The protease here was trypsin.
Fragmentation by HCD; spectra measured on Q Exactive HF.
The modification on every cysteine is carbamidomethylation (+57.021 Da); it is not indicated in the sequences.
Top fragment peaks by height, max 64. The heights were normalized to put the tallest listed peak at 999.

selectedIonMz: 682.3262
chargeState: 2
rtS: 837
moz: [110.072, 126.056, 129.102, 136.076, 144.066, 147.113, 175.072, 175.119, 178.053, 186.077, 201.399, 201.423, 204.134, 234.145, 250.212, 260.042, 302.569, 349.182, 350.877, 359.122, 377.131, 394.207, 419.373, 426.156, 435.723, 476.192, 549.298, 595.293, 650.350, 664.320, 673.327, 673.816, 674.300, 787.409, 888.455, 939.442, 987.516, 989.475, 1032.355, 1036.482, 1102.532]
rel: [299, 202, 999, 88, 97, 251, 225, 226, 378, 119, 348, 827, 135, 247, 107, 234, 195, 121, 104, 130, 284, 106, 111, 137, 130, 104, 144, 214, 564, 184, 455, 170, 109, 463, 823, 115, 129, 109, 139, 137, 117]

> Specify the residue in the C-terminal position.
Arginine [R].

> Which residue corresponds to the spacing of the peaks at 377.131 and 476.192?
That is a gap of 99.061, so it matches valine (V) (residue mass 99.068).

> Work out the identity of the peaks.
175.12 (y1), 349.18 (y3), 549.30 (y5), 650.35 (y6), 787.41 (y7), 394.21 (y7^2), 888.46 (y8), 987.52 (y9), 1102.53 (y10), 595.29 (y11^2), 175.07 (b2), 377.13 (b4), 476.19 (b5), 435.72 (y8-H2O^2), 359.12 (b4-H2O), 673.33 (precursor-H2O^2), 673.82 (precursor-NH3^2), 110.07 (immonium H)

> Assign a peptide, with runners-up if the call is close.
SSSDVTHTSISSR
Confidence: 0.99
Runners-up: nothing close

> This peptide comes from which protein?
glycogenin glucosyltransferase (GEV33_004062, A0A8J6HH77), residues 220 to 232.

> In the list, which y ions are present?
y1, y3, y5, y6, y7, y8, y9, y10 and y11.